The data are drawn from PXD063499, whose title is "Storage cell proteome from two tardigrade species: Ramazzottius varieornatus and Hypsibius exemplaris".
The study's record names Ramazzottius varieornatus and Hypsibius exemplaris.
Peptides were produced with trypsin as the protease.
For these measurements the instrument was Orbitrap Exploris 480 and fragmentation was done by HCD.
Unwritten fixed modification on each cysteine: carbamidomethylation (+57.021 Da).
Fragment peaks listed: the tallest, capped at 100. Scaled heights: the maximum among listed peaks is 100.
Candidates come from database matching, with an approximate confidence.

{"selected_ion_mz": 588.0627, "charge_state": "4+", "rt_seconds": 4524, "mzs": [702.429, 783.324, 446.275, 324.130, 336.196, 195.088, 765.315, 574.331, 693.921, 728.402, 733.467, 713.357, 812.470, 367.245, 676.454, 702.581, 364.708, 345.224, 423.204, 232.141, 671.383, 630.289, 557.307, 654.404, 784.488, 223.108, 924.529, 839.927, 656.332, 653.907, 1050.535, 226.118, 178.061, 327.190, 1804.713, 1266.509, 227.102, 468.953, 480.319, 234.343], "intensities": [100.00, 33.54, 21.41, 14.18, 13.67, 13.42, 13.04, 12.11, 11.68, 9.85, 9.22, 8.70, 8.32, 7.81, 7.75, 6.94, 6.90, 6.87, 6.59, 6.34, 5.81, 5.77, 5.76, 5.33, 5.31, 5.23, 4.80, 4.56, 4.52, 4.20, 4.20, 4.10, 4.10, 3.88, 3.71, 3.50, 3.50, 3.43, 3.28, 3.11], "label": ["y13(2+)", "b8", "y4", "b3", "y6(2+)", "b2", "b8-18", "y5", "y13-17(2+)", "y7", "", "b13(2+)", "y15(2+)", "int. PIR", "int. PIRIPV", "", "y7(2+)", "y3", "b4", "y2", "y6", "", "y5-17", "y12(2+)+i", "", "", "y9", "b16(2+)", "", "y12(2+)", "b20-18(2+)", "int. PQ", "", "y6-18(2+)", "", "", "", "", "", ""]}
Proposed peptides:
#1 GHEVSDTGYPIRIPVGPQTLGR	99%
Modified residues: none
Formula: C103H165N31O32
Calculated monoisotopic mass: 2348.2237 Da
Mass error: -0.8 ppm
Bond coverage: 14 of 21
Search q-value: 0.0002